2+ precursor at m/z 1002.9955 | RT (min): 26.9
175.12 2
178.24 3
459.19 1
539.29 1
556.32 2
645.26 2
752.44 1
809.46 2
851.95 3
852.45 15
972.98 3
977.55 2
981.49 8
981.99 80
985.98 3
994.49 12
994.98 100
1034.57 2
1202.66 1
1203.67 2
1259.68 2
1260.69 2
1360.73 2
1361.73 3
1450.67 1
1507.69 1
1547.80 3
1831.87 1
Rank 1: (carb)-SGDRGETGPAGPAGPVGPVGAR
Confidence in the match: tentative, 40%
Observed mass: 2003.976 Da
Fragment annotation: y1 at 175.12 | b4 at 459.19 | y6-NH3 at 539.29 | y6 at 556.32 | b6 at 645.26 | y8 at 752.44 | y9 at 809.46 | y19++ at 851.95 | y11 at 977.55 | prec-NH3++ at 994.49 | y12 at 1034.57 | y14 at 1202.66 | y14 13C at 1203.67 | y15 at 1259.68 | y15 13C at 1260.69 | y16 at 1360.73

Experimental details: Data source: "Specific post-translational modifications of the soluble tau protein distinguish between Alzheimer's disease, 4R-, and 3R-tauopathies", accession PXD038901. Sample organism: Homo sapiens. Sample conditions: material: post mortem brain cortex. For digestion, trypsin was used. Fragmentation by HCD; spectra measured on Orbitrap Fusion Lumos.